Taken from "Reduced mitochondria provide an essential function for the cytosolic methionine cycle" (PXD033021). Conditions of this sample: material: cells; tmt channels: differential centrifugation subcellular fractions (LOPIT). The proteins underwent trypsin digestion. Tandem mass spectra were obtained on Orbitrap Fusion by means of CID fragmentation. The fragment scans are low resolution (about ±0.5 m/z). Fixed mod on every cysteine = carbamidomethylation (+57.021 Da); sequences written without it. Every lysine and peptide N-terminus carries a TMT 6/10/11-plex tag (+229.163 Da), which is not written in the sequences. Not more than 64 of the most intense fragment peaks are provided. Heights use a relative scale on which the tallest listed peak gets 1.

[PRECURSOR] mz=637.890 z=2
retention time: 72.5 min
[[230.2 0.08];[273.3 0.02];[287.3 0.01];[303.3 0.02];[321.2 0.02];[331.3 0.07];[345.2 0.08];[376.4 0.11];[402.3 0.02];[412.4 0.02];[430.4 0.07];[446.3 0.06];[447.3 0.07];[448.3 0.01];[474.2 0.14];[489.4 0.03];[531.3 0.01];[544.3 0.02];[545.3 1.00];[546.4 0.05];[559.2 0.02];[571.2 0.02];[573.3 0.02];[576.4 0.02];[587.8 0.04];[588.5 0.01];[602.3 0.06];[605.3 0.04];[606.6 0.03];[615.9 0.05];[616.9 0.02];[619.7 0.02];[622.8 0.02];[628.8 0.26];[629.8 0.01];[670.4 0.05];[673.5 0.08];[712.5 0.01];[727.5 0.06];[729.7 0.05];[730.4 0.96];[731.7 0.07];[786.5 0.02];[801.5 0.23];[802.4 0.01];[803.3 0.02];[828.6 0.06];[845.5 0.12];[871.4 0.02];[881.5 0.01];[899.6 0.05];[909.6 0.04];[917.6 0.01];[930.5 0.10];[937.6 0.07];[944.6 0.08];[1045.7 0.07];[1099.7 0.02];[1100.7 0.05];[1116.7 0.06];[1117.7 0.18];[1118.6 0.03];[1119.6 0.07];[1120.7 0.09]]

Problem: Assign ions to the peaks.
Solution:
- 376.4: y1 +K
- 489.4: y2 +I
- 730.4: y5 +AAV
- 801.5: y6 +A
- 930.5: y7 +E
- 345.2: b1 +D
- 474.2: b2 +E
- 545.3: b3 +A
- 786.5: b6 +AAV
- 899.6: b7 +I
- 446.3: a2
- 628.8: parent-H2O++
- 546.4: b3 M+1
- 802.4: y6 M+1

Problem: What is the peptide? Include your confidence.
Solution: DEAAAVIK
Conf.: 0.99